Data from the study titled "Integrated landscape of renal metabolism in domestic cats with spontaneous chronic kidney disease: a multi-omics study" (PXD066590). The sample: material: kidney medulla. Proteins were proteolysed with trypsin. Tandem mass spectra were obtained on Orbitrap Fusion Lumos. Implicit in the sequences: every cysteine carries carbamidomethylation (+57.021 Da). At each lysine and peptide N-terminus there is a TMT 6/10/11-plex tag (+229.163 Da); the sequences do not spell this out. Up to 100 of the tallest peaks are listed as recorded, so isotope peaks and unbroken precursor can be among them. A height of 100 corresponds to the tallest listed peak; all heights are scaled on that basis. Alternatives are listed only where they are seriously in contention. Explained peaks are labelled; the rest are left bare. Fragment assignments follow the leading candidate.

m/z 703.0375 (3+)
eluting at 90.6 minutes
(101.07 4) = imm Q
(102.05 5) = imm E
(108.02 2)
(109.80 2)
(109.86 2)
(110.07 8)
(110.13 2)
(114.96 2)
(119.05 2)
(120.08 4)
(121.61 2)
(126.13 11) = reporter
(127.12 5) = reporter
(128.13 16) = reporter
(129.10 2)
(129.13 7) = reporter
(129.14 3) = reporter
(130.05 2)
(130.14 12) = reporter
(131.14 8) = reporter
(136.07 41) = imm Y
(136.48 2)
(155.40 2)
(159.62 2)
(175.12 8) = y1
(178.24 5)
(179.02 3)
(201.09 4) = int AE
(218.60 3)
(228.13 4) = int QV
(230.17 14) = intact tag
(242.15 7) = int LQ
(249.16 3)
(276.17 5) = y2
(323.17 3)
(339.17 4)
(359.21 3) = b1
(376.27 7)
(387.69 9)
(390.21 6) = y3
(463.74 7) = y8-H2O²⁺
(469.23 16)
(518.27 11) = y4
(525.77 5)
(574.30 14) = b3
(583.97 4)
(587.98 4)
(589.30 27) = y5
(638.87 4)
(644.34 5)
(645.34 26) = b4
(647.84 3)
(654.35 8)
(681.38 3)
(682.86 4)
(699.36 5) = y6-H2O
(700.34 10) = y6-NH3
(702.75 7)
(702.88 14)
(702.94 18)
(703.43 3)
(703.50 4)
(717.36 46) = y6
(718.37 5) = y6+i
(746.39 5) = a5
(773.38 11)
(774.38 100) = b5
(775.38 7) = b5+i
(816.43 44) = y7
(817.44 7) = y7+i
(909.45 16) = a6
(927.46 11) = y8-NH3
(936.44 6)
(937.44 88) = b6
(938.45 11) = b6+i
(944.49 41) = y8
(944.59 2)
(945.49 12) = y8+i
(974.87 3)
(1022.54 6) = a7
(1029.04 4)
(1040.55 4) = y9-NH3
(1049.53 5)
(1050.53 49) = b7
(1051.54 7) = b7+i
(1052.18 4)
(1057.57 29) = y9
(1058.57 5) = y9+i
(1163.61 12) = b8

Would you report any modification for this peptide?
Nope.

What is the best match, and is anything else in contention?
ESQAEYLLQVQAQNTR
How sure: very high

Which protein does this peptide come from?
Cadherin domain-containing protein (CDH16, A0ABI7W4K3), residues 297 to 312.

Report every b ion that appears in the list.
b1, b3, b4, b5, b6, b7 and b8.

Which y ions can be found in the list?
y1, y2, y3, y4, y5, y6, y7, y8 and y9.

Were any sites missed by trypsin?
No missed sites.